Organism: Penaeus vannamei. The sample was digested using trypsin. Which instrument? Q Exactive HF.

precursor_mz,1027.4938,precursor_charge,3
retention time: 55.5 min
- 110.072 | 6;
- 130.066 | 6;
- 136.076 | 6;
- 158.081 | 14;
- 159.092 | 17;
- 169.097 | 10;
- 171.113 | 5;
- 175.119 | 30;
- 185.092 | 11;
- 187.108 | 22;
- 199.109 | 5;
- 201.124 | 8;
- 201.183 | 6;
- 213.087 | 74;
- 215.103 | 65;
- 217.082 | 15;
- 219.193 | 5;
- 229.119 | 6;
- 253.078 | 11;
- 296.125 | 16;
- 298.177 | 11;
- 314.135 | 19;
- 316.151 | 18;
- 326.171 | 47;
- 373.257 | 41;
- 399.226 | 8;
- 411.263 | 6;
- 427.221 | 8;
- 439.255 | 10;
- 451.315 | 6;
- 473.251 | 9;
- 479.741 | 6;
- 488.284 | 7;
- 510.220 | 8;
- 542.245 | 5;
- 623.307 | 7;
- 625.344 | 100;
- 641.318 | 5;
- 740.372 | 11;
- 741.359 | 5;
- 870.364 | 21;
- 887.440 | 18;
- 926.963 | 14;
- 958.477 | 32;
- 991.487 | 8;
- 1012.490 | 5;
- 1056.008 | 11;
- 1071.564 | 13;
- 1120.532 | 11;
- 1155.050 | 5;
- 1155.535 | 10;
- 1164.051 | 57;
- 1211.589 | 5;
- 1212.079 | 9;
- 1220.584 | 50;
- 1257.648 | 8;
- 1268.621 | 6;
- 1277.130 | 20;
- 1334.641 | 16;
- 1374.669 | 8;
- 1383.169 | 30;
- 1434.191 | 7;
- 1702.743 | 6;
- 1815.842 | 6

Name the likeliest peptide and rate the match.
VDTPDILSEEEYREFWIAFDHDVVR
P(correct): 0.99

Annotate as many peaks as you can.
imm(H) at 110.072; imm(Y) at 136.076; imm(W) at 159.092; int(TP-CO) at 171.113; y1 at 175.119; int(PD-CO) at 185.092; a2 at 187.108; int(TP) at 199.109; int(LS) at 201.124; int(PD) at 213.087; b2 at 215.103; int(DT) at 217.082; int(DI) at 229.119; int(DTP-H2O) at 296.125; int(DTP) at 314.135; b3 at 316.151; int(PDI) at 326.171; y3 at 373.257; int(TPDI) at 427.221; int(PDIL) at 439.255; y8²⁺ at 479.741; y4 at 488.284; b5-H2O at 510.220; b6-H2O at 623.307; y5 at 625.344; b6 at 641.318; y6 at 740.372; y7 at 887.440; y14²⁺ at 926.963; y8 at 958.477; y15²⁺ at 991.487; y16²⁺ at 1056.008; y9 at 1071.564; y17²⁺ at 1120.532; y18-NH3²⁺ at 1155.535; y18²⁺ at 1164.051; y19-H2O²⁺ at 1211.589; y19-NH3²⁺ at 1212.079; y19²⁺ at 1220.584; y10 at 1257.648; y20-NH3²⁺ at 1268.621; y20²⁺ at 1277.130; y21²⁺ at 1334.641; y22²⁺ at 1383.169

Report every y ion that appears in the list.
y1, y3, y4, y5, y6, y7, y8, y9, y10, y14, y15, y16, y17, y18, y19, y20, y21 and y22.

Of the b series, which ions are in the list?
b2, b3 and b6.